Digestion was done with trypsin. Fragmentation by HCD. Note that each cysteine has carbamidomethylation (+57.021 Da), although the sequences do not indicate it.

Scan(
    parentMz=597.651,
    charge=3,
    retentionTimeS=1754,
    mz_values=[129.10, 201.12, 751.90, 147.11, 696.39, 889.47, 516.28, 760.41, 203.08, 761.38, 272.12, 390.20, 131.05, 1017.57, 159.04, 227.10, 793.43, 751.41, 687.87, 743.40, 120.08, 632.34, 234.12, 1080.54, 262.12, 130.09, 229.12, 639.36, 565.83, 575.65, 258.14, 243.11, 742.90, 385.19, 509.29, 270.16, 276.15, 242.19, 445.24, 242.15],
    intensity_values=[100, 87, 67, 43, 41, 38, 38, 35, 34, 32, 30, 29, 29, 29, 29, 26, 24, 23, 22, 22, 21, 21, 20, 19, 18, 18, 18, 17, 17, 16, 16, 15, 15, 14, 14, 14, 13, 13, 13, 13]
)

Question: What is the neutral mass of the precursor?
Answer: Mass (neutral) 1789.931 Da, computed as (m/z − 1.00728) × 3.

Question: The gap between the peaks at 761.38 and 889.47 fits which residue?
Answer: Difference 128.09, in line with lysine (K) (residue mass 128.09).

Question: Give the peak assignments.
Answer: 120.08: F immonium, 129.10: y1-H2O, 130.09: y1-NH3, 131.05: a1, 147.11: y1, 159.04: b1, 234.12: internal-NF-CO, 242.15: internal-LQ, 242.19: internal-LK, 243.11: internal-QN, 258.14: y2-H2O, 262.12: internal-NF, 272.12: b2, 276.15: y2, 390.20: y3, 445.24: y7^2, 509.29: y8^2, 565.83: y9^2, 632.34: y5, 639.36: y10^2, 687.87: y11-NH3^2, 696.39: y11^2, 751.41: y12-H2O^2, 751.90: y12-NH3^2, 760.41: y12^2, 761.38: y6, 889.47: y7, 1017.57: y8

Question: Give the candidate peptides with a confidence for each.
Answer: (+43.01)-DLQNFLKKENKNEK (99%)

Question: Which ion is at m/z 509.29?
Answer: You are looking at y8^2 at m/z 509.29, which corresponds to the last 8 residues (KKENKNEK), charge 2+.

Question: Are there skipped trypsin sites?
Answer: Total missed: 3 (after K7, K8 and K11).

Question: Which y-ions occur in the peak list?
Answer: y1, y2, y3, y5, y6, y7, y8, y9, y10, y11 and y12.